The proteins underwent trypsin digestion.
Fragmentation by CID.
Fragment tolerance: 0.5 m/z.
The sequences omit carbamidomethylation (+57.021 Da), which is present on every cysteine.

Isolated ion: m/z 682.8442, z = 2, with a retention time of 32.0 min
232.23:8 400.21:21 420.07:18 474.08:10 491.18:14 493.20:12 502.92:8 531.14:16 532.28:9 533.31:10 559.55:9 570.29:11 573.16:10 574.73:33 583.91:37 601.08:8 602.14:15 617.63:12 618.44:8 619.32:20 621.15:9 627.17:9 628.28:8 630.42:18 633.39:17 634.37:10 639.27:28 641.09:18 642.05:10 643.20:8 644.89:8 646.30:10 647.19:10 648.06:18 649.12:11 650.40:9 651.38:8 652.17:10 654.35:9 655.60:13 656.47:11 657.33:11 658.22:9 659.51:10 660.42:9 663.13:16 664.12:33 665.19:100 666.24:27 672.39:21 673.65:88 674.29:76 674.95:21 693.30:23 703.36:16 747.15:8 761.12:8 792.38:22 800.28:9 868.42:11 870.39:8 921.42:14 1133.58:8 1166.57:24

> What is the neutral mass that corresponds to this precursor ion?
M = (m/z − 1.00728) × 2 = 1363.674 Da.

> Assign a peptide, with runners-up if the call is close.
VVSGTEVCTTVGR
How sure: 0.99

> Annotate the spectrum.
y2: 232.23
y5: 533.31
y6: 693.30
y7: 792.38
y8: 921.42
y11: 1166.57
y11^2+: 583.91
y12^2+: 633.39
b6: 573.16
b7: 672.39
b11: 1133.58
y9-H2O^2+: 502.92
y11-H2O^2+: 574.73
b7-H2O: 654.35
p-H2O^2+: 673.65

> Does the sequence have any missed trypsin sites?
No site was missed.

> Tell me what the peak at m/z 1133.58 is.
The ion at m/z 1133.58 is b11, corresponding to the first 11 residues (VVSGTEVCTTV), charge 1+.

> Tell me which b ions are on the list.
b6, b7 and b11.